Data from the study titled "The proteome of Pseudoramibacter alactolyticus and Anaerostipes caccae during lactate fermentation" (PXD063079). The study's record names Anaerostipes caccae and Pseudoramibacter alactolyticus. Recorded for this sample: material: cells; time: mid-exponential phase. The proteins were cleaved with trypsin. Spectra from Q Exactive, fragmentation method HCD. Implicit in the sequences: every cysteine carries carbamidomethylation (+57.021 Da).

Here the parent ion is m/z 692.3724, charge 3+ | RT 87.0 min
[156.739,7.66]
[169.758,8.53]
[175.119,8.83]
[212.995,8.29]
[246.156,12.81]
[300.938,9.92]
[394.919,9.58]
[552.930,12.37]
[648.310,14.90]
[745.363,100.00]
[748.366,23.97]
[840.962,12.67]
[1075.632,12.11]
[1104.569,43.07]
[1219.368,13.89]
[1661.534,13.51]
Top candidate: [Gln->pyro-Glu]-QYFINVIKDLIPWSEAR (good, 90%)
Modified residues: cyclisation to pyroglutamate on the N-terminus
Monoisotopic mass: 2074.0888 Da
Backbone bonds with an ion: 6 of 16
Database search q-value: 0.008
Source protein: phosphoenolpyruvate--glycerone phosphotransferase (dhaL, E6MG44)
Protein's organism: Pseudoramibacter alactolyticus
Neutral mass: 2074.095 Da
Stretches of unproven order: Q1-V6, I7-D9, W13-E15
Annotated peaks: y1+ 175.119 | y2+ 246.156 | y5+ 648.310 | y6+ 745.363 | b6+ 748.366 | b9+ 1104.569